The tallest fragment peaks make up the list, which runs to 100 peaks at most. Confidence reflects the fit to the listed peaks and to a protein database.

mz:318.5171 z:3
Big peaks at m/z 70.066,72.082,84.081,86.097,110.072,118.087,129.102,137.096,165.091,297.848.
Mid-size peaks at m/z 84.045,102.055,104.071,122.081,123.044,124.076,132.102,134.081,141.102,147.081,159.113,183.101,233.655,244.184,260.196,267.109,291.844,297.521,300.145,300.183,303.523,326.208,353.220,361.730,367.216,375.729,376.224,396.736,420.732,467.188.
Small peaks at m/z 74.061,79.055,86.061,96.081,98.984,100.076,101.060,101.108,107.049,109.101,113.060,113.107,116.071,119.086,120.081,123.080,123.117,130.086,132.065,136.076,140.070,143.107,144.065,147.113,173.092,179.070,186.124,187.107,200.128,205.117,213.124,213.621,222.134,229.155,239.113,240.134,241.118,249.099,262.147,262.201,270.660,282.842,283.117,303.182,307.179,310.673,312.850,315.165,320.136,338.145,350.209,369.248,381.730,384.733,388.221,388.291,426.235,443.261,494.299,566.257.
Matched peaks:
y1 +L: 132.102
y2 +K: 260.196
y3 +K: 388.291
y4^2+ +V: 244.184
b2 +HE: 267.109
b3 +A: 338.145
b4 +E: 467.188
b5 +V: 566.257
b2-H2O: 249.099
b3-H2O: 320.136
a2: 239.113
imm(V): 72.082
imm(E-H2O): 84.045
imm(K-NH3): 84.081
imm(L/I): 86.097
imm(K): 101.108
imm(E): 102.055
imm(H): 110.072
Candidates, best first: {"HEAEVKKL": "90%"}
Chemical formula: C42H72N12O13
Mass error: -4.9 ppm
Intensity explained: 34%
Cleavages seen: 6 of 7
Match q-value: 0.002
Protein match: Coiled-coil domain-containing protein 102A (CCDC102A, Q96A19)
Location: 449-456
Organism: Homo sapiens
Precursor neutral mass: 952.529 Da
Residues whose order the peaks leave open: H1-E2

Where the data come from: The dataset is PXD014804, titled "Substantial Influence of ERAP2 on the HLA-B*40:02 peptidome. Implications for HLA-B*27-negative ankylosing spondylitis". This one is from Homo sapiens. Experimental condition: strain: HMy2.C1R transfected with HLA-B*40:02; material: B lymphoblastoid cells; extract: HLA class I-bound peptides (W6/32 immunoaffinity, acid elution). Digestion protocol: none (no protease). MS/MS on Q Exactive, fragmentation by HCD.